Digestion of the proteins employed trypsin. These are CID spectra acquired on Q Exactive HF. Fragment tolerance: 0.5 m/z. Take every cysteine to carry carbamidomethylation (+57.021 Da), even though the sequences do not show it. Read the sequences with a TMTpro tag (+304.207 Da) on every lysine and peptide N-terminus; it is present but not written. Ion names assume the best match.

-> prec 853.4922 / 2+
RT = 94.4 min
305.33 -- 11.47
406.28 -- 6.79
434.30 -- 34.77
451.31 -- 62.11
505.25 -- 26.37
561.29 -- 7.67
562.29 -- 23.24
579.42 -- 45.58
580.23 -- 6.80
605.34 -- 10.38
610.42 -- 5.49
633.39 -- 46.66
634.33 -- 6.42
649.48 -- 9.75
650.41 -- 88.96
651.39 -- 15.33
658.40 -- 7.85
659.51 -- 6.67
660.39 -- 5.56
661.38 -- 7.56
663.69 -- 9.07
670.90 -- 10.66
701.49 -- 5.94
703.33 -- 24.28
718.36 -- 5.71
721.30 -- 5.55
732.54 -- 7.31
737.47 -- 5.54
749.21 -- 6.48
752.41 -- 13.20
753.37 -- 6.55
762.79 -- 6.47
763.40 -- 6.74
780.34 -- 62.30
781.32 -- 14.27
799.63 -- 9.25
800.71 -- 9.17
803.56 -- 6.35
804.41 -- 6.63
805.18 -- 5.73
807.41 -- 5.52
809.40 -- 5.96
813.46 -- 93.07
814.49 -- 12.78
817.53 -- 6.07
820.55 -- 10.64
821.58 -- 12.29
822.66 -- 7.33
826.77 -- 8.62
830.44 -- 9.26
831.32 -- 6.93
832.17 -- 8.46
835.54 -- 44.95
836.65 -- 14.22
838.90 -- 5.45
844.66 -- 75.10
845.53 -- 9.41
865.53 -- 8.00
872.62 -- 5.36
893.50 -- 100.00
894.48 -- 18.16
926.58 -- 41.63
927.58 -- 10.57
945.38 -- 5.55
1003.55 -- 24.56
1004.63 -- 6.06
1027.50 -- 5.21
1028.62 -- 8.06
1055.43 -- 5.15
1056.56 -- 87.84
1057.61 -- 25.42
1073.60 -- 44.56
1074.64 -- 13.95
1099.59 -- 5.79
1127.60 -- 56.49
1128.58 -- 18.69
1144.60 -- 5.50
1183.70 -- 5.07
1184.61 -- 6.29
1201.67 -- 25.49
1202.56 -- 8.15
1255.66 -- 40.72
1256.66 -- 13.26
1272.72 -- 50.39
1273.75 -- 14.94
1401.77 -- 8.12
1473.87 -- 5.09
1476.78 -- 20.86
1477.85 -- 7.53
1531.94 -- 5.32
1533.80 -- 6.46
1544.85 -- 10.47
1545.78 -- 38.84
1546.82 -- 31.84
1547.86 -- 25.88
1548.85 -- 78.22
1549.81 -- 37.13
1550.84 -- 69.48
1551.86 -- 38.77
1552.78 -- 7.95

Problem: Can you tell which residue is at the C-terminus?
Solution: K, that is, lysine.

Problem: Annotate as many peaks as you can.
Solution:
m/z 406.28: a1
m/z 434.30: b1
m/z 451.31: y1
m/z 505.25: b2
m/z 561.29: y2-H2O
m/z 562.29: y2-NH3
m/z 579.42: y2
m/z 580.23: y2 isotope
m/z 605.34: a3
m/z 633.39: b3
m/z 634.33: b3 isotope
m/z 650.41: y3
m/z 651.39: y3 isotope
m/z 752.41: a4
m/z 763.40: b4-NH3
m/z 780.34: b4
m/z 781.32: b4 isotope
m/z 813.46: y4
m/z 814.49: y4 isotope
m/z 844.66: prec-H2O++
m/z 865.53: a5
m/z 893.50: b5
m/z 894.48: b5 isotope
m/z 926.58: y5
m/z 927.58: y5 isotope
m/z 1056.56: b6
m/z 1057.61: b6 isotope
m/z 1073.60: y6
m/z 1074.64: y6 isotope
m/z 1099.59: a7
m/z 1127.60: b7
m/z 1128.58: b7 isotope
m/z 1183.70: y7-H2O
m/z 1184.61: y7-NH3
m/z 1201.67: y7
m/z 1202.56: y7 isotope
m/z 1255.66: b8
m/z 1256.66: b8 isotope
m/z 1272.72: y8
m/z 1273.75: y8 isotope

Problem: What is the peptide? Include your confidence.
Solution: EAQFLYAQK
Reliability: 99%
Other possibilities: n/a

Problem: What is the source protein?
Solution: AT-rich interactive domain-containing protein 3B (ARID3B, Q8IVW6), residues 37 to 45.